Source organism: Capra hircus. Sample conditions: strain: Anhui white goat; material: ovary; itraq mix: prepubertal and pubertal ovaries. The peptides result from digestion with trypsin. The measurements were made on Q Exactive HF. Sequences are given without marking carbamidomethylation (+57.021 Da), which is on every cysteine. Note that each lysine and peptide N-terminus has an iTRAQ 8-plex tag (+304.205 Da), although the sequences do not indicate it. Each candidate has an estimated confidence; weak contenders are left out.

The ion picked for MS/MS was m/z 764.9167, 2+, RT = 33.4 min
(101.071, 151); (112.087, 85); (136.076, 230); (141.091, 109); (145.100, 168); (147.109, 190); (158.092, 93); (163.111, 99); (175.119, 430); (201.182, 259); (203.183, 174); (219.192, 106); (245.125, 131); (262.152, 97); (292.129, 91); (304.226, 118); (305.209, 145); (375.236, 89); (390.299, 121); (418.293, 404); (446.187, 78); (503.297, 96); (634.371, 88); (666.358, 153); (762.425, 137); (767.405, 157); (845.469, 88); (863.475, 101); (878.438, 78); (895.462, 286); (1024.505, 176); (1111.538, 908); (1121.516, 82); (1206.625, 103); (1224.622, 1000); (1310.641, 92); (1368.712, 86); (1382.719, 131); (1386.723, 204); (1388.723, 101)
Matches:
* ISEQTYQLSR 99%
Chemical formula: C59[13C]7H109N18[15N]O22; Share of listed intensity explained: 57%; Bonds covered: 9 of 9; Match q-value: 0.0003; Observed mass: 1527.819 Da; Order not fixed by the main ion series: none
Annotated peaks: 101.07: Imm-Q; 112.09: Imm-R-NH3; 136.08: Imm-Y; 158.09: y1-NH3; 175.12: y1; 245.13: y2-NH3; 262.15: y2; 292.13: internal-YQ; 375.24: y3; 390.30: a1; 418.29: b1; 446.19: internal-SEQT; 503.30: y4; 634.37: b3; 666.36: y5; 762.43: b4; 767.41: y6; 845.47: b5-H2O; 863.48: b5; 878.44: y7-NH3; 895.46: y7; 1024.51: y8; 1111.54: y9